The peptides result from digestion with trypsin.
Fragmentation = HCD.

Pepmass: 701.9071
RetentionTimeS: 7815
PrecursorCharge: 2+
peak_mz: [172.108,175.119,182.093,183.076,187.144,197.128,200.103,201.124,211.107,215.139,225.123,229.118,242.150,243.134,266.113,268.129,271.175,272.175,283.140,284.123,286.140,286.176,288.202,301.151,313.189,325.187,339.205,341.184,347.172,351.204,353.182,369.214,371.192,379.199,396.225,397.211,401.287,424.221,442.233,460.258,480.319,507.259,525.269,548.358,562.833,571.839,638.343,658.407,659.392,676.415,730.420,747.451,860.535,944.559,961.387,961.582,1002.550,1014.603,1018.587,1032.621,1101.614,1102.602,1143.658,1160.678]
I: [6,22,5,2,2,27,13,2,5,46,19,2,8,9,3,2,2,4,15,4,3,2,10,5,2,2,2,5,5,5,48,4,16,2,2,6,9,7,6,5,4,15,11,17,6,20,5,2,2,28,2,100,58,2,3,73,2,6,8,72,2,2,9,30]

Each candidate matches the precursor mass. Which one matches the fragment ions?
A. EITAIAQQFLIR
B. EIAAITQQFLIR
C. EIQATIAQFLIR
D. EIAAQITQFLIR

Answer: C
Counting the matched b and y ions gives 7 for A, 8 for B, 13 for C and 8 for D.

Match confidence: 0.90
Alternative assignments: EIQATIAQFLLR 0.10
Fragment ions (best match): {"y6": 747.45, "y8": 961.58, "y9": 1032.62, "y7": 860.54, "b3-18": 353.18, "a2": 215.14, "y10": 1160.68, "y5": 676.42, "y1": 175.12, "y10-18^2+": 571.84, "b2-18": 225.12, "y4": 548.36, "b3": 371.19, "int(QAT-18)": 283.14, "int(QA)": 200.10, "b5-18": 525.27, "y2": 288.20, "y10-17": 1143.66, "b2": 243.13, "y3": 401.29, "int(IQ)": 242.15, "b4-18": 424.22, "b4": 442.23, "int(QA-28)": 172.11, "y9-18": 1014.60, "int(AQF)": 347.17, "int(QAT)": 301.15, "int(IAQF)": 460.26, "y5-17": 659.39, "y6-17": 730.42, "int(IQA)": 313.19, "int(ATI)": 286.18, "y8-17": 944.56, "y2-17": 271.18}